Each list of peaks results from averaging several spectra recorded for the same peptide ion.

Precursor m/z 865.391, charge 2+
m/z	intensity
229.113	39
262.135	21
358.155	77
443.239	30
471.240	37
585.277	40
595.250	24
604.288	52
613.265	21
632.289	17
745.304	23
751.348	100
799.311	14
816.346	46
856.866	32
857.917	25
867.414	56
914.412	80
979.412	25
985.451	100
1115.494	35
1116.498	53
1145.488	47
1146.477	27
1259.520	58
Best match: VEEINC[+57.0215]AYFDQVDK, 99%
Molecular formula: C75H112N18O27S | Theoretical neutral mass: 1728.7665 Da
Fragment matches:
- 229.113: b2
- 262.135: y2
- 358.155: b3
- 443.239: a4
- 471.240: b4
- 585.277: b5
- 604.288: y5
- 745.304: b6
- 751.348: y6
- 799.311: b7-NH3
- 816.346: b7
- 856.866: precursor-NH3(2+)
- 914.412: y7
- 979.412: b8
- 985.451: y8
- 1145.488: y9
- 1146.477: y9 13C
- 1259.520: y10

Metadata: Sample origin: Zea mays. Fragmentation mode: CID.